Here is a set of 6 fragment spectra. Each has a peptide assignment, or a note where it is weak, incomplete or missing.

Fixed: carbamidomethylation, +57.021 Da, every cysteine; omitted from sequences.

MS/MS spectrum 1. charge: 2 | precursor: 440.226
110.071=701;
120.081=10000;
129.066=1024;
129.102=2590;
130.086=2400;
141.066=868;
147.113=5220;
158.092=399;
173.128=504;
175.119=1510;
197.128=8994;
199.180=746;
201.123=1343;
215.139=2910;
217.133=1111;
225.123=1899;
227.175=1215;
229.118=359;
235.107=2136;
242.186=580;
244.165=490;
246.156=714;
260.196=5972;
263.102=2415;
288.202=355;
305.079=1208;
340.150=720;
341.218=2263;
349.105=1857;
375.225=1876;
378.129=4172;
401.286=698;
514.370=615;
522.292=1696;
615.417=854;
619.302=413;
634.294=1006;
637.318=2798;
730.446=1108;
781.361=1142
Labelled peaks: 120.08 (Imm-F); 129.10 (y1-H2O); 130.09 (y1-NH3); 147.11 (y1); 201.12 (int(LD-CO)); 215.14 (a2); 225.12 (b2-H2O); 229.12 (int(LD)); 235.11 (int(DF-CO)); 242.19 (y2-H2O); 260.20 (y2); 263.10 (int(DF)); 340.15 (b3-H2O); 375.23 (y3); 378.13 (int(DFD)); 522.29 (y4); 619.30 (y5-H2O); 637.32 (y5)
Likeliest peptide: ELDFDIK
Confidence: 0.95
Explained intensity: 63%; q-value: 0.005; Observed mass: 878.437 Da

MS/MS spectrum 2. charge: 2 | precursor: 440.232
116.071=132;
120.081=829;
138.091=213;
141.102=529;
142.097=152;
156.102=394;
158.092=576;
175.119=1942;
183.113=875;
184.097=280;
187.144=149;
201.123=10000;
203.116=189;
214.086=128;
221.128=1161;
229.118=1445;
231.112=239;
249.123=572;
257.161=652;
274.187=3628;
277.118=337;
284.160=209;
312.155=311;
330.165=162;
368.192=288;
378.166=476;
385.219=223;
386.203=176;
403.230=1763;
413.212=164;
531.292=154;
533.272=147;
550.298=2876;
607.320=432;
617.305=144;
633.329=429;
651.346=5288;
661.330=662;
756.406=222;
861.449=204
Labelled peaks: 120.08 (Imm-F); 158.09 (y1-NH3); 175.12 (y1); 201.12 (a2); 221.13 (int(TF-CO)); 229.12 (b2); 231.11 (int(TF-H2O)); 249.12 (int(TF)); 257.16 (y2-NH3); 274.19 (y2); 277.12 (int(FE)); 312.16 (b3-H2O); 330.17 (b3); 378.17 (int(TFE)); 385.22 (y3-H2O); 386.20 (y3-NH3); 403.23 (y3); 533.27 (y4-NH3); 550.30 (y4); 633.33 (y5-H2O); 651.35 (y5)
Likeliest peptide: DLTFEVR
Confidence: 0.80
Observed mass: 878.449 Da

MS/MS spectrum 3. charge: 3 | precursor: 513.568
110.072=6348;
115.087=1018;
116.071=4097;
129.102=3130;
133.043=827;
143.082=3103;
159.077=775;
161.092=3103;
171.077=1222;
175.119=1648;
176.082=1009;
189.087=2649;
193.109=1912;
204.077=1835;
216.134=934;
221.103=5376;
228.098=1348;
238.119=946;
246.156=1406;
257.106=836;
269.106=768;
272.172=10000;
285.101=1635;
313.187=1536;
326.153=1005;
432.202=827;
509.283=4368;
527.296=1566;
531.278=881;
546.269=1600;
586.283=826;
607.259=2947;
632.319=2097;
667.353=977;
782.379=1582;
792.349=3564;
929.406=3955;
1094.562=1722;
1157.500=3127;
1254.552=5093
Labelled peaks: 161.09 (a2); 171.08 (b2-H2O); 175.12 (y1); 189.09 (b2); 246.16 (y2)
Likeliest peptide: STTSGGNM[Oxidation]PNKSDAR
Confidence: 0.25
Observed mass: 1537.682 Da

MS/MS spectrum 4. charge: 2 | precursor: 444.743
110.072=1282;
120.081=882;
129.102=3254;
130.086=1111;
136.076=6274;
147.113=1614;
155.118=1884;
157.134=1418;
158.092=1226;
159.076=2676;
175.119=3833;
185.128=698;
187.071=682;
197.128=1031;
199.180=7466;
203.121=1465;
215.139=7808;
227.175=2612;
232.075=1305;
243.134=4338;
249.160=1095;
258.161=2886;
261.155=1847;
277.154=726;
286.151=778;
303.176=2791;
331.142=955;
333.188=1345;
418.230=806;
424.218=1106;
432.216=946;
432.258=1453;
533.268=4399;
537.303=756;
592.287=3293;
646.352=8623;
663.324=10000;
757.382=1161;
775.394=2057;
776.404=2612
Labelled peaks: 158.09 (y1-NH3); 175.12 (y1); 215.14 (a2); 243.13 (b2); 286.15 (y3-NH3); 303.18 (y3); 432.22 (y4); 533.27 (y5); 646.35 (y6); 757.38 (y7-H2O); 775.39 (y7)
Likeliest peptide: LELTEGAR
Confidence: 0.98
Explained intensity: 37%; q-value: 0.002; Observed mass: 887.471 Da

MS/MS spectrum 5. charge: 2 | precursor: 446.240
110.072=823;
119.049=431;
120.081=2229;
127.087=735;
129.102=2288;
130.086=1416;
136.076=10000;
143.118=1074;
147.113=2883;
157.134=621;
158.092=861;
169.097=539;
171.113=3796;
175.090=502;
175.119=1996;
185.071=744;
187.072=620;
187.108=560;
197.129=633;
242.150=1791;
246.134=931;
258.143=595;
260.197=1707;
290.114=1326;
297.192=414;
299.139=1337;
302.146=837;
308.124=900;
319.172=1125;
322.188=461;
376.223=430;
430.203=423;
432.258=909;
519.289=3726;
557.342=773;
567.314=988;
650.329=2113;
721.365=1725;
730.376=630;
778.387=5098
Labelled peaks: 143.12 (a2); 158.09 (y1-NH3); 171.11 (b2); 175.12 (y1); 242.15 (b3); 258.14 (int(SLG)); 302.15 (y3-NH3); 319.17 (y3); 432.26 (y4); 519.29 (y5); 650.33 (y6); 721.37 (y7); 778.39 (y8)
Likeliest peptide: LGAMSLGSR
Confidence: 0.99
Explained intensity: 42%; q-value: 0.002; Observed mass: 890.465 Da

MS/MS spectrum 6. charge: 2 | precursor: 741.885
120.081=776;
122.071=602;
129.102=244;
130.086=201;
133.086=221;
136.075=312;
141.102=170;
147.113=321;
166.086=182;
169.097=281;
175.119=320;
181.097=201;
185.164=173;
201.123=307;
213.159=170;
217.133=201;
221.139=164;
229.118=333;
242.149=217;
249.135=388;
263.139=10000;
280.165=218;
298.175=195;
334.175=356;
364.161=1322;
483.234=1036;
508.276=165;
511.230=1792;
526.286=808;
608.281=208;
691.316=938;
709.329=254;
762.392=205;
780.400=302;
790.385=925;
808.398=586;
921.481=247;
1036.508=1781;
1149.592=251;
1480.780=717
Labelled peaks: nothing assigned
Likeliest peptide: unknown
Observed mass: 1481.755 Da

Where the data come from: The study's record names Spodoptera frugiperda and Trichoplusia ni. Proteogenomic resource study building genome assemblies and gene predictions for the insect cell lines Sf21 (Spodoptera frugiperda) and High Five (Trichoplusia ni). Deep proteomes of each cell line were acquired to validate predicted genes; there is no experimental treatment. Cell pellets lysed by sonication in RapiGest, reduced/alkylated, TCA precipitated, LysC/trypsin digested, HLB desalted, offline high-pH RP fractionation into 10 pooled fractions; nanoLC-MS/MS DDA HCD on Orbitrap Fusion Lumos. The peptides come from proteins digested with trypsin. Note that fragments of known charge are reported as if singly charged.